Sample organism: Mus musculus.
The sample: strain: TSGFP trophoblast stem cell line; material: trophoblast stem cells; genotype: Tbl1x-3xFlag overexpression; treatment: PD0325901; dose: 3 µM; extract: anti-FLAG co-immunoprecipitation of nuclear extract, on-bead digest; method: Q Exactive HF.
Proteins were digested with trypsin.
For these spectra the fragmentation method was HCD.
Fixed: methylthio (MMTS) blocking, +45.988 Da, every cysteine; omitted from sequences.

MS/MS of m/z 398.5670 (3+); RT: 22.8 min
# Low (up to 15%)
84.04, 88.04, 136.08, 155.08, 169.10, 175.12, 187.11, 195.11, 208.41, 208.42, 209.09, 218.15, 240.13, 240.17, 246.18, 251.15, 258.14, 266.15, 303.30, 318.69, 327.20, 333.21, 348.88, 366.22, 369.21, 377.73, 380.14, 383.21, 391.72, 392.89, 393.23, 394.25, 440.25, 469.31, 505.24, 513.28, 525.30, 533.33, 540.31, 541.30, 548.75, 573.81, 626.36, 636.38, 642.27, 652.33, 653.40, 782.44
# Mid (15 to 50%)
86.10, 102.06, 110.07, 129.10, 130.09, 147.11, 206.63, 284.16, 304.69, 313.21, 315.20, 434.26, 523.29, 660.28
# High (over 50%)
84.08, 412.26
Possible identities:
* KKEPGLEPPAK	99%
PTMs: none
Formula: C54H92N14O16
Monoisotopic mass: 1192.6816 Da
Precursor mass error: -2.0 ppm
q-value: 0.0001
Taxon: Mus musculus
Annotated peaks:
147.11  y1
218.15  y2
315.20  y3
412.26  y4
206.63  y4 2+
541.30  y5
129.10  b2 2+
540.31  b5
653.40  b6
327.20  b6 2+
782.44  b7
391.72  b7 2+
440.25  b8 2+
130.09  y1-NH3
394.25  y4-H2O
240.17  b2-NH3
369.21  b3-NH3
523.29  b5-NH3
636.38  b6-NH3
318.69  b6-NH3 2+
383.21  b7-NH3 2+
392.89  precursor-NH3 3+
155.08  int PG
169.10  int PA
195.11  int PP
240.13  int KE-H2O
258.14  int KE
266.15  int PPA
84.04  imm. E-H2O
84.08  imm. K-NH3
86.10  imm. L/I
102.06  imm. E
393.23  precursor-NH3 3+ M+1